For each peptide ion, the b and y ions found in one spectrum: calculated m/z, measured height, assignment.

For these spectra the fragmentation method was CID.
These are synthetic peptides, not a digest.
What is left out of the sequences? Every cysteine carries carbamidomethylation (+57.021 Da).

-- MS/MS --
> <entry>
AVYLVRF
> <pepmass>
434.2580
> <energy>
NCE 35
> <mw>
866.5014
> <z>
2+
m/z	intensité	attribution
702.430	35.0	b6+
697.403	100.0	y5+
546.329	9.0	b5+
534.340	20.0	y4+
447.260	15.0	b4+
421.256	29.0	y3+
398.739	4.0	y6++
351.719	16.0	b6++
349.205	38.0	y5++
334.176	18.0	b3+
322.187	8.0	y2+
171.113	23.0	b2+
166.086	30.0	y1+

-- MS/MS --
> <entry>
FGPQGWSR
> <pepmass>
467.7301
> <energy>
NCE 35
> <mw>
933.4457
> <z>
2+
m/z	intensité	attribution
787.385	5.0	y7+
730.363	9.0	y6+
673.309	2.0	b6+
633.310	4.0	y5+
505.252	21.0	y4+
487.230	1.0	b5+
448.230	5.0	y3+
430.208	7.0	b4+
394.196	12.0	y7++
365.685	100.0	y6++
262.151	5.0	y2+
205.097	2.0	b2+

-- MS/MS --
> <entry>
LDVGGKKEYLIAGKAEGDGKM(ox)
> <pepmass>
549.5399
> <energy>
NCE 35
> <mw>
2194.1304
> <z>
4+
m/z	intensité	attribution
1103.609	1.5	b10+
990.525	2.9	b9+
979.451	1.5	y10+
951.502	2.9	b19++
922.991	1.5	b18++
908.414	2.9	y9+
851.393	4.4	y8+
827.462	2.9	b8+
813.414	2.9	y15++
749.366	2.9	y14++
736.927	11.8	b14++
723.298	11.8	y7+
698.420	4.4	b7+
694.689	45.6	y20+++
684.845	4.4	y13++
677.369	16.2	b20+++
656.347	100.0	y19+++
652.261	4.4	y6+
644.369	8.8	b12++
634.670	2.9	b19+++
623.324	95.6	y18+++
615.663	8.8	b18+++
608.850	7.4	b11++
604.317	11.8	y17+++
603.313	16.2	y12++
585.310	1.5	y16+++
570.325	2.9	b6+
558.314	4.4	b16+++
523.218	13.2	y5+
515.300	11.8	b15+++
495.766	5.9	b9++
490.229	51.5	y10++
456.899	1.5	y13+++
454.711	20.6	y9++
414.235	2.9	b8++
364.850	2.9	y11+++
351.170	8.8	y3+
328.187	2.9	b3+
229.118	8.8	b2+
166.053	2.9	y1+

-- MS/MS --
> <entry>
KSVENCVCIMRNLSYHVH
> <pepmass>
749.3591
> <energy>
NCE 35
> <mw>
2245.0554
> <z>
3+
m/z	intensité	attribution
1059.488	38.0	y17++
1046.000	100.0	b17++
1025.528	2.0	y8+
1015.971	11.0	y16++
996.466	32.0	b16++
966.437	10.0	y15++
927.937	7.0	b15++
901.916	6.0	y14++
869.426	2.0	y7+
846.405	2.0	b14++
844.895	3.0	y13++
817.387	1.0	b7+
802.889	1.0	b13++
718.319	3.0	b6+
715.345	4.0	y11++
689.325	3.0	b11++
642.299	2.0	y5+
635.330	1.0	y10++
611.275	1.0	b10++
578.788	1.0	y9++
392.204	2.0	y3+
255.145	3.0	y2+

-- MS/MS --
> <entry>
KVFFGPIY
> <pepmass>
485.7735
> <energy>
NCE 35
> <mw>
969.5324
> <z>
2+
m/z	intensité	attribution
789.466	100.0	b7+
743.376	9.3	y6+
676.382	2.7	b6+
596.308	14.7	y5+
579.329	6.7	b5+
522.307	22.7	b4+
449.239	32.0	y4+
395.237	48.0	b7++
392.218	4.0	y3+
375.239	13.3	b3+
338.694	18.7	b6++
295.165	2.7	y2+
228.171	4.0	b2+
182.081	58.6	y1+

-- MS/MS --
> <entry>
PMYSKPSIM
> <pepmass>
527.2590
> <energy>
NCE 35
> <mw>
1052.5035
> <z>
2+
m/z	intensité	attribution
956.458	16.0	y8+
904.460	15.0	b8+
825.417	100.0	y7+
791.376	4.0	b7+
662.354	26.0	y6+
607.291	10.0	b5+
575.322	6.0	y5+
479.196	8.0	b4+
452.733	24.0	b8++
447.227	17.0	y4+
396.191	4.0	b7++
392.164	14.0	b3+
350.174	2.0	y3+
263.142	5.0	y2+
229.101	28.0	b2+
150.058	1.0	y1+

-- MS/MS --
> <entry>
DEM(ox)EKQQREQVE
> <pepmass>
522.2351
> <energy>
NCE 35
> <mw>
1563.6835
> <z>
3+
m/z	intensité	attribution
788.390	1.0	y6+
709.322	100.0	b11++
660.814	39.0	y10++
660.331	62.0	y5+
595.759	3.0	b9++
587.297	12.0	y9++
531.238	3.0	b8++
504.230	8.0	y4+
458.728	5.0	y7++
453.187	1.0	b7++
392.112	2.0	b3+
375.187	1.0	y3+
247.129	4.0	y2+
245.077	3.0	b2+
148.060	2.0	y1+

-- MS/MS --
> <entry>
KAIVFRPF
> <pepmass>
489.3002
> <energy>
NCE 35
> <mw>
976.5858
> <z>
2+
m/z	intensité	attribution
849.498	100.0	y7+
778.461	82.0	y6+
715.461	11.0	b6+
665.377	63.0	y5+
566.309	51.0	y4+
559.360	6.0	b5+
425.253	3.0	y7++
419.240	9.0	y3+
412.292	21.0	b4+
406.761	4.0	b7++
389.734	3.0	y6++
358.234	6.0	b6++
313.223	13.0	b3+
283.658	2.0	y4++
263.139	12.0	y2+
200.139	11.0	b2+

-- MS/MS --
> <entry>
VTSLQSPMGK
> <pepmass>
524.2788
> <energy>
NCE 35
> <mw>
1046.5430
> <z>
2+
m/z	intensité	attribution
948.482	8.8	y9+
901.445	7.4	b9+
847.434	100.0	y8+
844.423	8.8	b8+
760.402	10.3	y7+
647.318	41.2	y6+
616.330	5.9	b6+
529.298	1.5	b5+
519.260	20.6	y5+
474.745	14.7	y9++
432.228	17.7	y4+
424.221	16.2	y8++
401.239	8.8	b4+
335.175	2.9	y3+
324.163	1.5	y6++
288.155	1.5	b3+
204.134	7.4	y2+
201.123	25.0	b2+

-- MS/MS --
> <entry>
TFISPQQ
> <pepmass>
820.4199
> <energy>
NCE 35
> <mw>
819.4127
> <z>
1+
m/z	intensité	attribution
674.351	16.0	b6+
572.304	13.0	y5+
546.292	3.0	b5+
459.220	41.0	y4+
449.239	3.0	b4+
372.188	100.0	y3+
275.135	2.0	y2+

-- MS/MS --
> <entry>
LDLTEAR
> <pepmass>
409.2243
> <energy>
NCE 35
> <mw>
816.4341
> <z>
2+
m/z	intensité	attribution
704.357	12.0	y6+
589.330	100.0	y5+
572.293	4.0	b5+
476.246	44.0	y4+
443.250	6.0	b4+
375.199	27.0	y3+
342.202	18.0	b3+
295.169	8.0	y5++
246.156	10.0	y2+
229.118	51.0	b2+
175.119	3.0	y1+

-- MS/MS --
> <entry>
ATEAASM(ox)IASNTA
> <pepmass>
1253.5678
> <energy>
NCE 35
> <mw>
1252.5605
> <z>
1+
m/z	intensité	attribution
1182.531	2.0	y12+
1164.520	100.0	b12+
1081.483	3.0	y11+
1063.472	33.0	b11+
952.440	4.0	y10+
949.430	21.0	b10+
881.403	3.0	y9+
862.398	32.0	b9+
810.366	6.0	y8+
791.360	28.0	b8+
723.334	3.0	y7+
678.276	6.0	b7+
576.299	2.0	y6+